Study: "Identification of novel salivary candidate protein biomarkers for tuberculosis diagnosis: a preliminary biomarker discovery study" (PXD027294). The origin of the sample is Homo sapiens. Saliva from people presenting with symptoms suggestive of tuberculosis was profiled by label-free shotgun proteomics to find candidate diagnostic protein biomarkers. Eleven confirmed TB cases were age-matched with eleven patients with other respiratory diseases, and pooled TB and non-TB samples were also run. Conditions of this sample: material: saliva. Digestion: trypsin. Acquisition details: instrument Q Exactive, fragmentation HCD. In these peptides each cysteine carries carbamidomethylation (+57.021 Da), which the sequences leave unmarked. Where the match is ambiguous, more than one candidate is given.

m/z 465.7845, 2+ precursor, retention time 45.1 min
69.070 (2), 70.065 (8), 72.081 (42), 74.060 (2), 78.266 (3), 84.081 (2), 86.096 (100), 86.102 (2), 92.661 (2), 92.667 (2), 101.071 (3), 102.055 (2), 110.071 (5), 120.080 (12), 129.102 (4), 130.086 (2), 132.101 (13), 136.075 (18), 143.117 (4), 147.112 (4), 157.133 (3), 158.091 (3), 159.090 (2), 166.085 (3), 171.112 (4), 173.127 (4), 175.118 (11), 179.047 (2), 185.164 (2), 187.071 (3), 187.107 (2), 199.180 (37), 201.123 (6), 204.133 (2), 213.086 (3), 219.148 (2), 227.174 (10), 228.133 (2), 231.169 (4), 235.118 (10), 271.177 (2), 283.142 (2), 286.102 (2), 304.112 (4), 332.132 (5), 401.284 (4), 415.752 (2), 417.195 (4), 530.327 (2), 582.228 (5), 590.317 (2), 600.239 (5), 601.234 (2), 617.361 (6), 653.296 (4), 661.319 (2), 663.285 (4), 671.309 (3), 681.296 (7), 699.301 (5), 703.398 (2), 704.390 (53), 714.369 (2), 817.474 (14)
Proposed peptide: ILSSELLR
Conf.: very high
Modified residues: none; Chemical formula: C41H75N11O13; Explained intensity: 54%; Bond coverage: 6 of 7; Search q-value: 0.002; Termini: one end was not made by the enzyme; Residues whose order the peaks leave open: none
Peak annotations: 86.096 [imm. L/I]; 102.055 [imm. E]; 158.091 [y1-NH3]; 173.127 [internal LS-CO]; 175.118 [y1]; 199.180 [a2]; 201.123 [internal LS]; 227.174 [b2]; 271.177 [y2-NH3]; 286.102 [internal SSE-H2O]; 304.112 [internal SSE]; 401.284 [y3]; 417.195 [internal LSSE]; 530.327 [y4]; 617.361 [y5]; 704.390 [y6]; 817.474 [y7]